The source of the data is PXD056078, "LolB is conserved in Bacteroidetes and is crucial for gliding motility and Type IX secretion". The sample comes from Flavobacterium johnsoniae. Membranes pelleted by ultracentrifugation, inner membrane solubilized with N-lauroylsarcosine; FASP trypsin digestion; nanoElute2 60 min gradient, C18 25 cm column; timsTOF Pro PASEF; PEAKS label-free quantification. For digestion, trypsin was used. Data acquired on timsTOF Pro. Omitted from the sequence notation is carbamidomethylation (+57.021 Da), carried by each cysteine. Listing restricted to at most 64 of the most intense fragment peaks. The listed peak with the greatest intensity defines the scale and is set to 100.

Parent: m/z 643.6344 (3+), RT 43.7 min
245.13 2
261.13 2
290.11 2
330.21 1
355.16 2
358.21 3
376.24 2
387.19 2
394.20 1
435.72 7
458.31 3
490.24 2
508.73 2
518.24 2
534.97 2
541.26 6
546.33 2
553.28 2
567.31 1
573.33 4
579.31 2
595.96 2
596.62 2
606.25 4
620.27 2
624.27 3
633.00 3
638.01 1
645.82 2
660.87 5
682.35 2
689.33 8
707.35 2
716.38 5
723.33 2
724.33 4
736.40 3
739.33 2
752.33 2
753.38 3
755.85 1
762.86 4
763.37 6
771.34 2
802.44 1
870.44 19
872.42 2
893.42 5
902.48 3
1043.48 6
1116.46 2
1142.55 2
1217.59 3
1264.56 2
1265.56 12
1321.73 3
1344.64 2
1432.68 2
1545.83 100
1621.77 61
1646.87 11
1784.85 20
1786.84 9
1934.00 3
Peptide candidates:
1. GSYPFICSFPGHVAMMK (prob. 0.99)
Molecular formula: C88H129N21O22S3 | Calculated mass: 1927.8783 Da | Precursor mass error: +1.6 ppm | Bond coverage: 8 of 16 | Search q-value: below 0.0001 | Protein's organism: Flavobacterium johnsoniae | Precursor neutral mass: 1927.881 Da
Peak identities: 1621.77 [y14]; 1784.85 [y15]; 870.44 [y8]; 689.33 [y12^2]; 435.72 [y8^2]; 541.26 [y14^3]; 763.37 [y13^2 isotope]; 762.86 [y13^2]; 358.21 [int(PFI)]; 624.27 [y11-17^2]; 387.19 [y7^2]; 290.11 [b3-18]; 579.31 [y5]; 261.13 [y2-17]; 1264.56 [y11]